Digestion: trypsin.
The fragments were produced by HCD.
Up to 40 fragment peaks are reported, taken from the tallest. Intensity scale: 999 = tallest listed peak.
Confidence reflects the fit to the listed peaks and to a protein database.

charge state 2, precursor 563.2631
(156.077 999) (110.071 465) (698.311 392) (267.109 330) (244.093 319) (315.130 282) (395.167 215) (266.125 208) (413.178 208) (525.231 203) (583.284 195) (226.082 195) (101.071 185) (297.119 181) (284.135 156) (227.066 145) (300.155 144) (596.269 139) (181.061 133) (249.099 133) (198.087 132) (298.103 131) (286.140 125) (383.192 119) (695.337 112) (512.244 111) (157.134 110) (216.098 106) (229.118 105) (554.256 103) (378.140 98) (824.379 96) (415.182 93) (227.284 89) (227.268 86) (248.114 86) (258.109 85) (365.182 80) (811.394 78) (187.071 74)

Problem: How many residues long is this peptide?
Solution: It has 10 residues.

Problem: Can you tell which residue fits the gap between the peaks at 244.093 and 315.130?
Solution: The distance between the peaks is 71.037, which fits the residue mass of alanine (A), 71.037.

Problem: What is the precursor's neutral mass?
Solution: Evaluating 2 × (m/z − 1.00728) gives 1124.512 Da.

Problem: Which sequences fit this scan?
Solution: QDAIDAVEQH - 99%

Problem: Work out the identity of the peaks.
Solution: 156.077 -> y1, 284.135 -> y2, 413.178 -> y3, 512.244 -> y4, 583.284 -> y5, 698.311 -> y6, 811.394 -> y7, 244.093 -> b2, 315.130 -> b3, 266.125 -> y2-H2O, 267.109 -> y2-NH3, 395.167 -> y3-H2O, 226.082 -> b2-H2O, 227.066 -> b2-NH3, 297.119 -> b3-H2O, 298.103 -> b3-NH3, 525.231 -> b5-H2O, 596.269 -> b6-H2O, 695.337 -> b7-H2O, 824.379 -> b8-H2O, 101.071 -> a1, 216.098 -> a2, 554.256 -> precursor-H2O²⁺, 187.071 -> int DA, 229.118 -> int ID, 258.109 -> int EQ, 286.140 -> int DAV, 300.155 -> int DAI, 415.182 -> int DAID, 110.071 -> immonium H

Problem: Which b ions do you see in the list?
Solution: b2 and b3.

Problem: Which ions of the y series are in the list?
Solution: y1, y2, y3, y4, y5, y6 and y7.

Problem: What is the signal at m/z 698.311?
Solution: The signal at m/z 698.311 corresponds to y6, namely the last 6 residues (DAVEQH), charge 1+.